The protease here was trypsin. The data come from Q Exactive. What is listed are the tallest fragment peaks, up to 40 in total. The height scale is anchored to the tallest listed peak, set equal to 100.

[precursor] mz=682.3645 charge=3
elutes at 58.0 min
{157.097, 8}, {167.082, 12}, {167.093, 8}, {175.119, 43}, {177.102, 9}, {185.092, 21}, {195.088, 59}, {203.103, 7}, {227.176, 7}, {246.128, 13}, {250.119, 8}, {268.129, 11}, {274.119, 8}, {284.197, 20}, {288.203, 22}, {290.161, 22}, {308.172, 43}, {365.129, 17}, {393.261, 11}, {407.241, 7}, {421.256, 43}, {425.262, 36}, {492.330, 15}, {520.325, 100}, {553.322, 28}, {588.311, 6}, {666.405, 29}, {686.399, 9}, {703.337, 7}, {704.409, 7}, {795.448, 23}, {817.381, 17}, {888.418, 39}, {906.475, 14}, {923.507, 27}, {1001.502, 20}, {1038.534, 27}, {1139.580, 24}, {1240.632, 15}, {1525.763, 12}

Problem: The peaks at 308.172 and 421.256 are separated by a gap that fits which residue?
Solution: Gap of 113.084 observed, consistent with residue mass 113.084 for leucine or isoleucine (L/I).

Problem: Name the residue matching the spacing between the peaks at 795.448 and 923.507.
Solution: The gap equals 128.059 and corresponds to glutamine (Q), which has a residue mass of 128.059.

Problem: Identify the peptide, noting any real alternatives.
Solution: HGLIVPSTTTDQELQHIR 99%

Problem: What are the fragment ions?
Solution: 157.097 -> int(PS-28); 167.082 -> int(PS-18); 167.093 -> a2; 175.119 -> y1; 185.092 -> int(PS); 195.088 -> b2; 203.103 -> int(TT); 227.176 -> int(LI); 284.197 -> int(GLI); 288.203 -> y2; 290.161 -> b3-18; 308.172 -> b3; 393.261 -> a4; 421.256 -> b4; 425.262 -> y3; 492.330 -> a5; 520.325 -> b5; 553.322 -> y4; 666.405 -> y5; 686.399 -> b7-18; 704.409 -> b7; 795.448 -> y6; 906.475 -> y7-17; 923.507 -> y7; 1038.534 -> y8; 1139.580 -> y9; 1240.632 -> y10; 1525.763 -> y13

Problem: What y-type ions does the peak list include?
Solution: y1, y2, y3, y4, y5, y6, y7, y8, y9, y10 and y13.

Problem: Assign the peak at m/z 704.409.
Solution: You are looking at b7 at m/z 704.409, which corresponds to the first 7 residues (HGLIVPS), charge 1+.

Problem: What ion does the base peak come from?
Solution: The peak at m/z 520.325 is assigned to b5, which represents the first 5 residues (HGLIV), charge 1+.

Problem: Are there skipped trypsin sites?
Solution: Zero.